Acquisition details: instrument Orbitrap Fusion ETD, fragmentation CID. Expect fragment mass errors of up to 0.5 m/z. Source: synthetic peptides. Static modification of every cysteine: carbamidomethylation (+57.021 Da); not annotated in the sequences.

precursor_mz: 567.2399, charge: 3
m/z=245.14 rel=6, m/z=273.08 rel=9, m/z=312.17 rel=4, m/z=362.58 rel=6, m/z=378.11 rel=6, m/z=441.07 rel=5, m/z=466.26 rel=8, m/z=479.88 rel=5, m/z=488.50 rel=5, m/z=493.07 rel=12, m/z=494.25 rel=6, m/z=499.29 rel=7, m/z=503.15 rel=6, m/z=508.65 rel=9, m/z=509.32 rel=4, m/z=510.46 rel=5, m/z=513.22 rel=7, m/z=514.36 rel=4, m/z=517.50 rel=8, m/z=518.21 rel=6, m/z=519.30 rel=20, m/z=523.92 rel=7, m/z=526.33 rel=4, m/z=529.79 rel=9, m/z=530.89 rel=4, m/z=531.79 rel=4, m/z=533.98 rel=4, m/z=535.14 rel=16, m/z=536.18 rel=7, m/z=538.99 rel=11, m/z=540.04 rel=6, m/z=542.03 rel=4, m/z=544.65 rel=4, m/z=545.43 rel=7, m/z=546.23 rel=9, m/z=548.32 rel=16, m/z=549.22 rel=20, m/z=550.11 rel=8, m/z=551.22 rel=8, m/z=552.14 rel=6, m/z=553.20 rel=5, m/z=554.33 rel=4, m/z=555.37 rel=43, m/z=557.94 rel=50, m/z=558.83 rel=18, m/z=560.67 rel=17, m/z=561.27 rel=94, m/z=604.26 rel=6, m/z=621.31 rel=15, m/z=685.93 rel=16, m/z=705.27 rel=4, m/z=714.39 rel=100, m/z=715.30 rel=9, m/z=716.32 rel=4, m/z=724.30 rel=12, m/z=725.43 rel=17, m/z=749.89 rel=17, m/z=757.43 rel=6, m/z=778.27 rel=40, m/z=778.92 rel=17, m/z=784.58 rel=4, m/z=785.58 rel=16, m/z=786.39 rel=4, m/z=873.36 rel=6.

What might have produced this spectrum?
{"GSGAGEKPYECADCAK": "99%"}

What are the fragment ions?
- b4, 273.08
- y3, 378.11
- y4, 493.07
- y8^2+, 508.65
- y14^3+, 519.30
- y5-18, 546.23
- y15^3+ or y9-18^2+, 548.32
- precursor-18^3+, 561.27
- b12^2+, 604.26
- y10^2+, 621.31
- y11^2+, 685.93
- y12^2+, 714.39
- y6, 724.30
- y13^2+, 749.89
- y14^2+, 778.27

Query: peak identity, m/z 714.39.
What appears at m/z 714.39 is y12^2+, namely the last 12 residues (GEKPYECADCAK), charge 2+.

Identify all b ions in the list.
b4 and b12.